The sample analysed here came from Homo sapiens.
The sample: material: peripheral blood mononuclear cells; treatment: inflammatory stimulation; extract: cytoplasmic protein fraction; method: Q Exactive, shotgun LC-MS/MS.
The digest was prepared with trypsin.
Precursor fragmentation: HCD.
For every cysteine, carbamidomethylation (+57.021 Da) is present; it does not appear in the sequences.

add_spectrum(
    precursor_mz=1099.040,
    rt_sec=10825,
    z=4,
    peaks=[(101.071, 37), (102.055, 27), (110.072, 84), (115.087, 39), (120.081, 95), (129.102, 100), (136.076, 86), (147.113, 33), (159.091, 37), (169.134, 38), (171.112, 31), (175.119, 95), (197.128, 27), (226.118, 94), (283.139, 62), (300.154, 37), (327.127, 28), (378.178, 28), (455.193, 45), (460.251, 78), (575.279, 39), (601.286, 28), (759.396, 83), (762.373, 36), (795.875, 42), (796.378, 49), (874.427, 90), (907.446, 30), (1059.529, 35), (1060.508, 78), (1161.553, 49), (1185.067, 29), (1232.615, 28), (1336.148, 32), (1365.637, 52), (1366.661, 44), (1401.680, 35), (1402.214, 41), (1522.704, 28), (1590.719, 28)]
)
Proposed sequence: LGEVVNTHGPVEPDKDN(+0.98)IRQEPYTLPQGFTWDALDLGDR (0.35); LGEVVNTHGPVEPDKDNIRQ(+0.98)EPYTLPQGFTWDALDLGDR (0.30); LGEVVNTHGPVEPDKDNIRQEPYTLPQ(+0.98)GFTWDALDLGDR (0.15); LGEVVNTHGPVEPDKDNIRQEPYTLPQGFTWDALDLGDR isolated at M+1 (0.05); anything else (0.15)
Source protein: Glycylpeptide N-tetradecanoyltransferase 1 (NMT1, P30419)
Position in protein: 128-166
Organism: Homo sapiens
Measured neutral mass: 4392.131 Da
What each peak is for the leading candidate: 101.071 (Q immonium); 102.055 (E immonium); 110.072 (H immonium); 120.081 (F immonium); 136.076 (Y immonium); 159.091 (W immonium); 169.134 (internal PV-CO); 171.112 (b2); 175.119 (y1); 197.128 (internal PV); 226.118 (internal PQ); 283.139 (internal PQG); 300.154 (b3); 460.251 (y4); 575.279 (y5); 759.396 (y7); 795.875 (y14(2+)); 796.378 (y14(2+) isotope); 874.427 (y8); 907.446 (b9); 1060.508 (y9); 1161.553 (y10); 1232.615 (b12); 1365.637 (y12); 1402.214 (b25(2+))